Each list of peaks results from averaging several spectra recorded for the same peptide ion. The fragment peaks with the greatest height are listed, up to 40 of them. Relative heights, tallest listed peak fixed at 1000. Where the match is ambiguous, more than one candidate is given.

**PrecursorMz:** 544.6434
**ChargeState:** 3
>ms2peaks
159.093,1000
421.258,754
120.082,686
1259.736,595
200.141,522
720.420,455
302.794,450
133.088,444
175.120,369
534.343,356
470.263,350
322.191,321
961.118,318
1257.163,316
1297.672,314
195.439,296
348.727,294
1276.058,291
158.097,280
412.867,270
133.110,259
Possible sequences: {"NLLEILSEWLVFR": 0.99}
Modified residues: none
Molecular formula: C78H122N18O20
Theoretical neutral mass: 1630.9083 Da
Share of listed intensity explained: 54%
Bonds covered: 6 of 12
Residues whose order the peaks leave open: N1-E4, I5-E8
Peaks accounted for: 175.120 is y1, 322.191 is y2, 421.258 is y3, 534.343 is y4, 720.420 is y5, 470.263 is b4, 200.141 is a2, 120.082 is imm(F), 159.093 is imm(W)

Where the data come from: The sample analysed here came from Escherichia coli. Ions fragmented via HCD.